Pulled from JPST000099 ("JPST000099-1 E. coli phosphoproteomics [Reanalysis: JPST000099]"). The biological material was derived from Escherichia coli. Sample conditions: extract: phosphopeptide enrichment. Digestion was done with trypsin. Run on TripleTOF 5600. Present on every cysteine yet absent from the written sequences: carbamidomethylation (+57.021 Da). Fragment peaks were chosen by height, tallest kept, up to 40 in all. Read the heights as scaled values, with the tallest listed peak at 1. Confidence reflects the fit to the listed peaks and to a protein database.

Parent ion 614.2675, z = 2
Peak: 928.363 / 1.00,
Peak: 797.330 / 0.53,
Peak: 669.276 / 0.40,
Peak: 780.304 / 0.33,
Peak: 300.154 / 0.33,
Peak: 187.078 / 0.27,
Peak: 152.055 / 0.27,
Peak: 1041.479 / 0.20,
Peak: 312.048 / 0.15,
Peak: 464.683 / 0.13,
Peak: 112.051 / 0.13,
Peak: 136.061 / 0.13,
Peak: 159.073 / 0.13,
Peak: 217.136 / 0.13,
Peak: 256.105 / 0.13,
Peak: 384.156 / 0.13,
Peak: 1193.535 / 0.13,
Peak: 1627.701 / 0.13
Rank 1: DALMQEYDDK (confidence 90%)
Modifications: none; Formula: C51H78N12O21S; Theoretical neutral mass: 1226.5125 Da; Precursor error: +6.5 ppm; Explained intensity: 61%; Source protein: Aminopeptidase N (pepN, P04825); Position in protein: 729-738; Order not fixed by the main ion series: D1-L3, E6-K10
Peaks accounted for: 159.07 is a2 | 300.15 is b3 | 464.68 is y7(2+) | 669.28 is y5 | 780.30 is y6-NH3 | 797.33 is y6 | 928.36 is y7